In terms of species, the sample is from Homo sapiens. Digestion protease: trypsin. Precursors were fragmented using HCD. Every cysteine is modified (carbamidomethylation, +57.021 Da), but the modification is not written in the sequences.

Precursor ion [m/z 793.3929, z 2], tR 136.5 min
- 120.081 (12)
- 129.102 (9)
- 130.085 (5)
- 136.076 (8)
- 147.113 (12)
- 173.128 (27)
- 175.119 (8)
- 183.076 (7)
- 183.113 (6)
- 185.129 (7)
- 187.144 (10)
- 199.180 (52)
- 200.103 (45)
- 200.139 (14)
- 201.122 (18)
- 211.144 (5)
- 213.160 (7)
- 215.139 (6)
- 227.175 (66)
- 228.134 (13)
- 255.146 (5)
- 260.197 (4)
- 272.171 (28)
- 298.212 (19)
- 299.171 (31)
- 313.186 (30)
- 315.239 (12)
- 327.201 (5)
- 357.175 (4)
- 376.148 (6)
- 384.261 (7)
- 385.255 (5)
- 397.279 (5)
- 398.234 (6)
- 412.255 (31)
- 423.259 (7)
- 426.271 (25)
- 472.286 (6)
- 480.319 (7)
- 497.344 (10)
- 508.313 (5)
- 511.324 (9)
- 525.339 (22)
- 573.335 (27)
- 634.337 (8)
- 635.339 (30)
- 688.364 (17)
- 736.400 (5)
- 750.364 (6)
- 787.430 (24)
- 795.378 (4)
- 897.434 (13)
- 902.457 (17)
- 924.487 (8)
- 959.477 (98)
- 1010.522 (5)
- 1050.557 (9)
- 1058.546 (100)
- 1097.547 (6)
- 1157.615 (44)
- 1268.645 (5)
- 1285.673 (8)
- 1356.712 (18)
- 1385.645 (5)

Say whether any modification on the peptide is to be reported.
Modifications to report: none.

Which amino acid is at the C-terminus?
K = lysine.

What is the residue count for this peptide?
Residue count: 14.

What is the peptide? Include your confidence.
SLSSNSIFDPDYIK - 99%

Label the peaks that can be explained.
635.339,y5
173.128,a2
201.122,b2
897.434,y7
120.081,F immonium
147.113,y1
129.102,y1-H2O
136.076,Y immonium
423.259,y3
1097.547,y9
750.364,y6
183.113,b2-H2O
1010.522,y8
130.085,y1-NH3
1385.645,y12
260.197,y2
357.175,b4-H2O
Likely interfering peptide: ILAQVVGDVDTSLPR, charge 2, m/z 791.94; its peaks: y1 175.119, b2 227.175, y2 272.171, b3 298.212, y3 385.255, b4 426.271, y4 472.286, b5 525.339, y5 573.335, y6 688.364, y7 787.430, y8 902.457, y9 959.477, y10 1058.546, y11 1157.615, y12 1285.673, y13 1356.712